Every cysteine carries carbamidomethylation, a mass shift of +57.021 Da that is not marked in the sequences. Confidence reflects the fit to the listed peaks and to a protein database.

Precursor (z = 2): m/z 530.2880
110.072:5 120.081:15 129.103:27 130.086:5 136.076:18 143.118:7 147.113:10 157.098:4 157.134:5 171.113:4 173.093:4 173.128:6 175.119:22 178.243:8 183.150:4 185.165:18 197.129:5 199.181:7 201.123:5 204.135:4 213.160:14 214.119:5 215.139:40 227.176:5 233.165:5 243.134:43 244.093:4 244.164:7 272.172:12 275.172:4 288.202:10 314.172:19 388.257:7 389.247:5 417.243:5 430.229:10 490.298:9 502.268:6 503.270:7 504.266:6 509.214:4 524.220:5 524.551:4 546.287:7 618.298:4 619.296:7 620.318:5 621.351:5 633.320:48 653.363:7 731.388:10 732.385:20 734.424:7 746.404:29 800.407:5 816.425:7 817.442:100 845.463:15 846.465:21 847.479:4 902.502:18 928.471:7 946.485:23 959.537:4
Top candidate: LEALSEELR
ID confidence: confident
Also possible: none
Mods: none
Molecular formula: C45H78N12O17
Calculated mass: 1058.5608 Da
Precursor neutral mass: 1058.561 Da
Peak identities: y1 +R 175.119; y2 +L 288.202; y3 +E 417.243; y4 +E 546.287; y5 +S 633.320; y6 +L 746.404; y7 +A 817.442; y8 +E 946.485; b2 +LE 243.134; b3 +A 314.172; y8-H2O 928.471; a2 215.139; internal LS-CO 173.128; internal LS 201.123

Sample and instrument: Sample species: Moorella thermoacetica ATCC 39073. Sample conditions: strain: ATCC 39073. Proteolysis: trypsin. Mass spectrometer: Orbitrap Fusion Lumos. Fragmentation method: HCD.